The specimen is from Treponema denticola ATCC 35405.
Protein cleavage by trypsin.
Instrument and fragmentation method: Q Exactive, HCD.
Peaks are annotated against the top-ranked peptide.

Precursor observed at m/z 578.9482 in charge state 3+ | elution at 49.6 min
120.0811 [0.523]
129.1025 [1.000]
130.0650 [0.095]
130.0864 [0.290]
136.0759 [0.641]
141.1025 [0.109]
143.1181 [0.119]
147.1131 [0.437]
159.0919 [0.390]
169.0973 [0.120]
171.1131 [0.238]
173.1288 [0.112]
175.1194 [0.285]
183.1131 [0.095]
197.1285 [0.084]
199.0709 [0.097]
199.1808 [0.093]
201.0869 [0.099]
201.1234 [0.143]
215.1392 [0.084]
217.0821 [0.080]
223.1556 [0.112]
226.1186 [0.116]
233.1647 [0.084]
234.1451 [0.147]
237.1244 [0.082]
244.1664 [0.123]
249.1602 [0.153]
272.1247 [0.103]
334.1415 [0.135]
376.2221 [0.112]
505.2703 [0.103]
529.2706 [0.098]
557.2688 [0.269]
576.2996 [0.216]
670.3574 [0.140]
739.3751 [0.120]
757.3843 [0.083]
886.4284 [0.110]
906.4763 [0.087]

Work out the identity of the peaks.
147.1131	y1
234.1451	y2
376.2221	y4
576.2996	y6
557.2688	b5
670.3574	b6
757.3843	b7
886.4284	b8
129.1025	y1-18
130.0864	y1-17
739.3751	b7-18
529.2706	a5
272.1247	int. AEA
159.0919	imm W

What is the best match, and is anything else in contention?
ARAEELSESWAEAASK (99%)

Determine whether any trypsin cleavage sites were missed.
1, after R2.

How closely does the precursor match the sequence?
The theoretical value, m/z 578.9480, yields a relative error of +0.4 ppm.

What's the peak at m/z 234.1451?
The identity of the m/z 234.1451 peak is y2: the last 2 residues (SK), charge 1+.

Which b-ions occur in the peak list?
b5, b6, b7 and b8.